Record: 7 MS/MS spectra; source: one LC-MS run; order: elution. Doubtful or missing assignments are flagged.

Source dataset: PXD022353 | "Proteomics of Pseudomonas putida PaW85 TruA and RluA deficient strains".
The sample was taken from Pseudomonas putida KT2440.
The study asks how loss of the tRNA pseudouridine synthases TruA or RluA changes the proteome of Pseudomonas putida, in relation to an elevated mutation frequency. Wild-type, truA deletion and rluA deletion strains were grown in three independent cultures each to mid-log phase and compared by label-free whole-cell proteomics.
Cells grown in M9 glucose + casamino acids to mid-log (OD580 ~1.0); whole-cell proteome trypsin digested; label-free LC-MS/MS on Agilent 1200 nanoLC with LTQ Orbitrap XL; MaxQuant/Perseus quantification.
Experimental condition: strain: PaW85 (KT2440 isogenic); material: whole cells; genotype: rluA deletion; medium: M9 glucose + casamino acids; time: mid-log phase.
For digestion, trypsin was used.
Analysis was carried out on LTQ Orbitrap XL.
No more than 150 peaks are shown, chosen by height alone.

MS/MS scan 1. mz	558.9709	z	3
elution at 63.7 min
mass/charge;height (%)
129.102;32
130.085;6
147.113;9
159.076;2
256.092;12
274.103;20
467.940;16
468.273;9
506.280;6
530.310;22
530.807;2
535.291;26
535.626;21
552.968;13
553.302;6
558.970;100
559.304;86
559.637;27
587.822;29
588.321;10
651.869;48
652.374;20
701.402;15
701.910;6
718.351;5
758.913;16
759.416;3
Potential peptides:
1) ASDVKDTSLRVPTGTK | fairly confident, 90%
Share of listed intensity explained: 98%; Protein's organism: Pseudomonas putida
Fragment annotation:
ion	m/z
y1-H2O	129.10
y1-NH3	130.09
y1	147.11
b2	159.08
b3-H2O	256.09
b3	274.10
y13^3	467.94
y13^3 iso1	468.27
y14^3	506.28
y10^2	530.31
y10^2 iso1	530.81
y15^3	535.29
y15^3 iso1	535.63
precursor-H2O^3	552.97
precursor-H2O^3 iso1	553.30
precursor^3	558.97
precursor^3 iso1	559.30
precursor^3 iso2	559.64
y11^2	587.82
y11^2 iso1	588.32
y12^2	651.87
y12^2 iso1	652.37
y13^2	701.40
y14^2	758.91
y14^2 iso1	759.42

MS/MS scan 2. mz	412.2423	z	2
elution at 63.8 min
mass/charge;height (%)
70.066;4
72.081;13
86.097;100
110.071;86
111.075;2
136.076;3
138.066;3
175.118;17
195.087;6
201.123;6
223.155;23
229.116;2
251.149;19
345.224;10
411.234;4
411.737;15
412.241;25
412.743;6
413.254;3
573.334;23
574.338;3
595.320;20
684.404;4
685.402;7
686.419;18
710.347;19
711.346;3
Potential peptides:
1) HLLDAVR | fairly confident, 95%
Share of listed intensity explained: 79%; Protein's organism: Pseudomonas putida
Fragment annotation:
ion	m/z
immonium V	72.08
immonium L/I	86.10
immonium H	110.07
immonium H iso1	111.08
y1	175.12
internal LD-CO	201.12
a2	223.16
internal LD	229.12
b2	251.15
y3	345.22
precursor^2	412.24
precursor^2 iso1	412.74
y5	573.33
y5 iso1	574.34
y6	686.42

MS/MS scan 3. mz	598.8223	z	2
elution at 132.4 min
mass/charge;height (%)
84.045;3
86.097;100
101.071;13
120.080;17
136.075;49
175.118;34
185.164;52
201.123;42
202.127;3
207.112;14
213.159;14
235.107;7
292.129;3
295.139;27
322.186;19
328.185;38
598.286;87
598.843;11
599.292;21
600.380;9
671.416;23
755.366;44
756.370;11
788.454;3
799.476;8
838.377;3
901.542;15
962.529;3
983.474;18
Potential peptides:
1) AYYQAALAAVR | leaning, 80%
Fragment annotation:
ion	m/z
immonium Q-NH3	84.05
immonium L/I	86.10
immonium Q	101.07
immonium Y	136.08
y1	175.12
a2	207.11
b2	235.11
internal YQ	292.13
y7	671.42
y8	799.48
y9	962.53

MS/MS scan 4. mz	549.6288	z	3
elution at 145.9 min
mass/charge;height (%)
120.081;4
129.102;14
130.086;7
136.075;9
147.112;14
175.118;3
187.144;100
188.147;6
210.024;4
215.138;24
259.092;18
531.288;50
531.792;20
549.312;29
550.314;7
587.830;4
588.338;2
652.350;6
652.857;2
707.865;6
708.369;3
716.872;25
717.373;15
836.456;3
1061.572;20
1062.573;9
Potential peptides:
1) TLEELPQAARDYIK | fairly confident, 90%
Share of listed intensity explained: 88%; Protein's organism: Pseudomonas putida
Fragment annotation:
ion	m/z
y1-H2O	129.10
y1-NH3	130.09
immonium Y	136.08
y1	147.11
a2	187.14
a2 iso1	188.15
b2	215.14
internal EE	259.09
y9^2	531.29
y9^2 iso1	531.79
y10^2	587.83
y11^2	652.35
y11^2 iso1	652.86
y12-H2O^2	707.87
y12-H2O^2 iso1	708.37
y12^2	716.87
y12^2 iso1	717.37
y7	836.46
y9	1061.57
y9 iso1	1062.57

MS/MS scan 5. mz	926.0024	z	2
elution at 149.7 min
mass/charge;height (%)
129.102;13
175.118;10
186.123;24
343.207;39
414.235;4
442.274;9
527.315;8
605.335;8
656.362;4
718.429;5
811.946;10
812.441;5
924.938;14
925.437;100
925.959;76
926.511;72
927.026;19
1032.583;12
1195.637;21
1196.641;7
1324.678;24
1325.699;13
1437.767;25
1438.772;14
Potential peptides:
1) VEGKLEYNSLLYVPAR | confident, 99%
Share of listed intensity explained: 43%; Protein's organism: Pseudomonas putida
Fragment annotation:
ion	m/z
y1	175.12
internal GK	186.12
y3	343.21
b4	414.24
y4	442.27
b5	527.32
y5	605.34
b6	656.36
y6	718.43
y14^2	811.95
y14^2 iso1	812.44
y9	1032.58
y10	1195.64
y10 iso1	1196.64
y11	1324.68
y12	1437.77
y12 iso1	1438.77

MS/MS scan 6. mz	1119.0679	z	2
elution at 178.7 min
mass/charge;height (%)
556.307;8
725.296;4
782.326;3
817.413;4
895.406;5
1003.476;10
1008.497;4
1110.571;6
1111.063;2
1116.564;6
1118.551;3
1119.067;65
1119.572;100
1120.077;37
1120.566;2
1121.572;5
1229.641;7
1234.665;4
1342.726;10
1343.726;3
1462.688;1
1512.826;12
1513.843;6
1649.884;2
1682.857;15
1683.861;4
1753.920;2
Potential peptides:
1) ALC(+57.02)DQHGILLIADEVQTGAGR | fairly confident, 90%
Share of listed intensity explained: 87%; Protein's organism: Pseudomonas putida
Fragment annotation:
ion	m/z
b6	725.30
b7	782.33
y8	817.41
b8	895.41
y10	1003.48
b9	1008.50
precursor-NH3^2	1110.57
precursor-NH3^2 iso1	1111.06
y11	1116.56
precursor^2	1119.07
precursor^2 iso1	1119.57
precursor^2 iso2	1120.08
b10	1121.57
y12	1229.64
b11	1234.67
y13	1342.73
y13 iso1	1343.73
y15	1512.83
y16	1649.88

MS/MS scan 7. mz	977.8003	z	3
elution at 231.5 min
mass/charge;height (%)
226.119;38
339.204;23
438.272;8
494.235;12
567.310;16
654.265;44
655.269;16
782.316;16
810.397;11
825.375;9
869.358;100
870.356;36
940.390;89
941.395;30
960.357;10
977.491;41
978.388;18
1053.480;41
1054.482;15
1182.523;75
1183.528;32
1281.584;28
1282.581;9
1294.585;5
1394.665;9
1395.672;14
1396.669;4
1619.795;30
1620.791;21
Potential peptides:
1) SFYEQGIDVTTAPQLVELASQC(+57.02)GFDR | fairly confident, 90%
Share of listed intensity explained: 91%; Protein's organism: Pseudomonas putida
Fragment annotation:
ion	m/z
internal PQ	226.12
internal PQL	339.20
internal PQLV	438.27
y4	494.24
internal PQLVE	567.31
y5	654.27
y5 iso1	655.27
y6	782.32
y14^2	810.40
b7	825.38
y7	869.36
y7 iso1	870.36
b8	940.39
b8 iso1	941.40
y9	1053.48
y9 iso1	1054.48
y10	1182.52
y10 iso1	1183.53
y11	1281.58
y11 iso1	1282.58
b12-H2O	1294.59
y12	1394.67
y12 iso1	1395.67
y12 iso2	1396.67
y14	1619.80
y14 iso1	1620.79